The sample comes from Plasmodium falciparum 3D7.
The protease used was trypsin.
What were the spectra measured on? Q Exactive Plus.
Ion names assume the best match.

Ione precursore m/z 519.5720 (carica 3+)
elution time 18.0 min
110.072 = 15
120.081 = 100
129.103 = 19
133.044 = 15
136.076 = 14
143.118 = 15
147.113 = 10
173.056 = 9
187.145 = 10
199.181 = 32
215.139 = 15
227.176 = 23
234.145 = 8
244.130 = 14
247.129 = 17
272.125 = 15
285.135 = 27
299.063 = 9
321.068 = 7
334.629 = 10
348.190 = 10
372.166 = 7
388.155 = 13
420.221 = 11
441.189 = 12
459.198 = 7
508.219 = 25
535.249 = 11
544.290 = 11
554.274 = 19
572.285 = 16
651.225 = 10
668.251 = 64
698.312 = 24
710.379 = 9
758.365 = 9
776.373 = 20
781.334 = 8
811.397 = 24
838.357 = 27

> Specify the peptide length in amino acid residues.
It contains 13 residues.

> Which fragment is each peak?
{"147.113": "y1", "234.145": "y2", "348.190": "y3", "508.219": "y4", "668.251": "y5", "334.629": "y5 2+", "781.334": "y6", "838.357": "y7", "285.135": "b2", "372.166": "b3", "459.198": "b4", "572.285": "b5", "776.373": "b7", "129.103": "y1-H2O", "651.225": "y5-NH3", "441.189": "b4-H2O", "554.274": "b5-H2O", "758.365": "b7-H2O", "544.290": "a5", "321.068": "int(C(cam)C(cam))", "110.072": "imm H", "120.081": "imm F", "133.044": "imm C(cam)"}

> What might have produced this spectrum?
FHSSIFGLC(cam)C(cam)NSK 99%

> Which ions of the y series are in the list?
y1, y2, y3, y4, y5, y6 and y7.

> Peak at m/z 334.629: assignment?
m/z 334.629 corresponds to y5 2+, i.e. the last 5 residues (CCNSK), charge 2+.

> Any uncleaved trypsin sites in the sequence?
Zero.